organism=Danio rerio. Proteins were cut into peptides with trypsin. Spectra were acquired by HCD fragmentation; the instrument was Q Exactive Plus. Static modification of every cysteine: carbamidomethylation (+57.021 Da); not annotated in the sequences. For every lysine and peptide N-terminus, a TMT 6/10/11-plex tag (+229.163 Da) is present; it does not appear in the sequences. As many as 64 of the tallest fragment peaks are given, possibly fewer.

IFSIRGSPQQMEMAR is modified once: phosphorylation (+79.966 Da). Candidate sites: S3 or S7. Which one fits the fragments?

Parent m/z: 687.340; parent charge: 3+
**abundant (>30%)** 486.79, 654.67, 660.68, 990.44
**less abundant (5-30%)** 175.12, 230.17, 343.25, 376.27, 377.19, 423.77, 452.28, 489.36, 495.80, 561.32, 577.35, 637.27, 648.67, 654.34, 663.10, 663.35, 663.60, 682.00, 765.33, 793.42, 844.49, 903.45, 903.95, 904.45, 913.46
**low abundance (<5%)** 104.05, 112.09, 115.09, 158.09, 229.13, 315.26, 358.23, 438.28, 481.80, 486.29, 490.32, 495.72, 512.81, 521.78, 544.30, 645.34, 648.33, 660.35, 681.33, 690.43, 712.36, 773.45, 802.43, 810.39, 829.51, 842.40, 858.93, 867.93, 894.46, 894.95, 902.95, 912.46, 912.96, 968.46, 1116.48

With the modification on S7 there is a fit to b5++ at 423.77, b6++ at 452.28 and b3 at 577.35; with it on S3 there is not. Modified at S7: IFSIRGS[Phospho]PQQMEMAR.

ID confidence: very high
Fragment matches: 104.05 (immonium M), 112.09 (immonium R-NH3), 158.09 (y1-NH3), 175.12 (y1), 229.13 (y2-NH3), 230.17 (tag ion), 315.26 (a1), 343.25 (b1), 377.19 (y3), 423.77 (b5++), 452.28 (b6++), 486.79 (b7-H3PO4++), 490.32 (b2), 495.72 (y8++), 577.35 (b3), 637.27 (y5), 648.33 (b9++), 654.67 (precursor-H3PO4+++), 681.33 (precursor-H2O+++), 690.43 (b4), 712.36 (b10++), 765.33 (y6), 793.42 (b12-H3PO4++), 810.39 (y14-H3PO4++), 829.51 (b5-NH3), 842.40 (b12++), 858.93 (b13-H3PO4++), 894.46 (b14-H3PO4++), 990.44 (y8), 1116.48 (y10-H3PO4)